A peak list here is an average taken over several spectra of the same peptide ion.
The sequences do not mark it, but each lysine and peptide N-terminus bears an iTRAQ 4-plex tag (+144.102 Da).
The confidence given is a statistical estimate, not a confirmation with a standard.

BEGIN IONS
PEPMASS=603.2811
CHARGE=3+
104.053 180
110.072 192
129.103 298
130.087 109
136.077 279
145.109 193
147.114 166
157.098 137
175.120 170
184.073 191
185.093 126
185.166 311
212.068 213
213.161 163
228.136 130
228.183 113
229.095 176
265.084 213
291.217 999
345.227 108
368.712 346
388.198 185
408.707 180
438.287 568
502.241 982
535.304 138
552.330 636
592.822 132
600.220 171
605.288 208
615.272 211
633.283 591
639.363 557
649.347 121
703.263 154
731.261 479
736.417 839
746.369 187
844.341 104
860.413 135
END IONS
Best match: SS(ph)SNMINNPSNFK [45%]; else SSS(ph)NMINNPSNFK [35%]; else S(ph)SSNMINNPSNFK [15%]
These differ only in where the modification sits.
Fragment assignments, assuming the first: 104.053: imm M | 145.109: cleaved tag | 157.098: int. PS-CO | 185.093: int. PS | 228.136: int. IN | 229.095: int. NN | 291.217: y1 | 368.712: y5^2 | 388.198: b3-H3PO4 | 438.287: y2 | 502.241: b4-H3PO4 | 535.304: y3-NH3 | 552.330: y3 | 600.220: b4 | 633.283: b5-H3PO4 | 639.363: y4 | 703.263: a5 | 731.261: b5 | 736.417: y5 | 746.369: b6-H3PO4 | 844.341: b6 | 860.413: b7-H3PO4

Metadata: Sample source (organism): Plasmodium falciparum. MS/MS fragmentation: HCD.